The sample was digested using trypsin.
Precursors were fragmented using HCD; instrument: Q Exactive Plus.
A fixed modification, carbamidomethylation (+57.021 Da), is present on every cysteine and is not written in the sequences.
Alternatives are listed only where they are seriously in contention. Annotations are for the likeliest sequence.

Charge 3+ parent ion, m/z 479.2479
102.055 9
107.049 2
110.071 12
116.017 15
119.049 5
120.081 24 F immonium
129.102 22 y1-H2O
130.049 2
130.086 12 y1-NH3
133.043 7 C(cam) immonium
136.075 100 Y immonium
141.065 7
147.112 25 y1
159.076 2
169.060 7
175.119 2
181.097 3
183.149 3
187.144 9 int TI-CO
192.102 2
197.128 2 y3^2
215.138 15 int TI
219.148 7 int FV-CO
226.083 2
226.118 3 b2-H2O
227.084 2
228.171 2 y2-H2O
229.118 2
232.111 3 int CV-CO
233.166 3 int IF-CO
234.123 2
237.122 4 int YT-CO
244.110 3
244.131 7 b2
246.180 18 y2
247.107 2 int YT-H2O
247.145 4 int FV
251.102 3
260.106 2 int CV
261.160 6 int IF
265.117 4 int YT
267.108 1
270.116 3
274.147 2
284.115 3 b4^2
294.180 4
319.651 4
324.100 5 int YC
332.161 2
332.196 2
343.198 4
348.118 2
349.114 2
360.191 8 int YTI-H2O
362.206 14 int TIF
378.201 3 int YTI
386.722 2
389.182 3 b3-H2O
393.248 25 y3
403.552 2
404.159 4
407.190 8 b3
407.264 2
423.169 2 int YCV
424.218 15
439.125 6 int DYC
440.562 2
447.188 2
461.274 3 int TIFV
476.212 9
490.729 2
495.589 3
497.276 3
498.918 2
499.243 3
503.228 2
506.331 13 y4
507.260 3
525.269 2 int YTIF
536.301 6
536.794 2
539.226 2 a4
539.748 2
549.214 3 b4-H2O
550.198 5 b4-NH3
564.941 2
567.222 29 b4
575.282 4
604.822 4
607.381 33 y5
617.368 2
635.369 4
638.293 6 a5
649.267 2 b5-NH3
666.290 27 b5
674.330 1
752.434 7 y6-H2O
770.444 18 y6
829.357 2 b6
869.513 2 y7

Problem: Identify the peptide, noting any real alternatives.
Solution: KDYCVYTIFVK
ID confidence: confident
Not ruled out: none

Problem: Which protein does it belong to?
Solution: PLAT domain-containing protein (AXG93_163s1410, A0A176VC70), residues 23 to 33.